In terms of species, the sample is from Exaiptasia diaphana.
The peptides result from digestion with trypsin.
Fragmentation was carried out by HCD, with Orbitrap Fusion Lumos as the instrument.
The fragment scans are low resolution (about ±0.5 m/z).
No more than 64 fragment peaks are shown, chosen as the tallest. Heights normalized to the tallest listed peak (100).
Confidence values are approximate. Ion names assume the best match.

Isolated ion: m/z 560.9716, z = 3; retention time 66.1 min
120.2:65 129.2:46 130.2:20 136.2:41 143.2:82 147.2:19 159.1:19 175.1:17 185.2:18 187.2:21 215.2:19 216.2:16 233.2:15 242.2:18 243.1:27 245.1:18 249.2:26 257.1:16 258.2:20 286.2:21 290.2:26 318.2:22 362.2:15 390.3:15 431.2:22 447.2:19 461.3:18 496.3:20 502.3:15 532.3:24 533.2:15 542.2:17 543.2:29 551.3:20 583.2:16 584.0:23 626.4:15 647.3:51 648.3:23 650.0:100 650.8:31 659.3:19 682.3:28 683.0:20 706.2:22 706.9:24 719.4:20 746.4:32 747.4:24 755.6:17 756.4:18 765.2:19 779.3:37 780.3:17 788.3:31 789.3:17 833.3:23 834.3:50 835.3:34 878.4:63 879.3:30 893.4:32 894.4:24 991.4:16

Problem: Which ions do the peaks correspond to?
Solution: 147.2 [y_1 +K], 362.2 [y_3 +SK], 461.3 [y_4 +V], 532.3 [y_5 +A], 647.3 [y_6 +D], 746.4 [y_7 +V], 893.4 [y_8 +F], 447.2 [y_8^2], 682.3 [y_12^2], 756.4 [y_13^2 +F], 318.2 [b_2 +[Carbamidomethyl]-IF], 431.2 [b_3 +I], 659.3 [b_5 +NN], 788.3 [b_6 +E], 257.1 [y_2-H2O], 258.2 [y_2-NH3], 143.2 [a_1], 290.2 [a_2], 120.2 [imm(F)], 648.3 [y_6 M+1], 789.3 [b_6 M+1]

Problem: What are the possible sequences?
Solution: [Carbamidomethyl]-IFINNEFVDAVSKK [85%]

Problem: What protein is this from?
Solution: Aldehyde dehydrogenase domain-containing protein (A0A913Y784), residues 11 to 24.

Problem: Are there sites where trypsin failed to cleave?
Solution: Missed after K13; count 1.

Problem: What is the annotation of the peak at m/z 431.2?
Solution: The peak at m/z 431.2 comes from b_3, that is, the first 3 residues (IFI), charge 1+.